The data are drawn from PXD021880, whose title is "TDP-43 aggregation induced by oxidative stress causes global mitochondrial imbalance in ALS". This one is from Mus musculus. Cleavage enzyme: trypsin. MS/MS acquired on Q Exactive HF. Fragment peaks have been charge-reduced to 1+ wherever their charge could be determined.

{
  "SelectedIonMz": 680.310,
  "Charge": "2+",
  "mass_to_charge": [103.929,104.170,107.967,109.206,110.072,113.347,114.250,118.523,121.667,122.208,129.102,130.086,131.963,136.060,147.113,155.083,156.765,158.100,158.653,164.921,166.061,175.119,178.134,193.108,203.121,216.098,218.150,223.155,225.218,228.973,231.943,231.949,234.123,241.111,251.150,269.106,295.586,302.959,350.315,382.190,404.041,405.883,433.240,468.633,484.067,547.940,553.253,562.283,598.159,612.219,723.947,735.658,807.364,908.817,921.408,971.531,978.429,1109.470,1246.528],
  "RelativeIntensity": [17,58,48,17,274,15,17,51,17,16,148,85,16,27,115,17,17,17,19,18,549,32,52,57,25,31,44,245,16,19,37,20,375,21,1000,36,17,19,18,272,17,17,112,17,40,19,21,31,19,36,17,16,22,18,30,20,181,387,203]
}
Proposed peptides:
- IHMGNC(pam)AENTAK 75%
Neutral mass: 1358.605 Da
Ions assigned:
immonium H	110.07
y1-H2O	129.10
y1-NH3	130.09
y1	147.11
internal NT	216.10
y2	218.15
a2	223.16
internal HM-CO	241.11
b2	251.15
internal HM	269.11
b3	382.19
y4	433.24
b5	553.25
y5	562.28
y7	807.36
y8	921.41
y9	978.43
y10	1109.47
y11	1246.53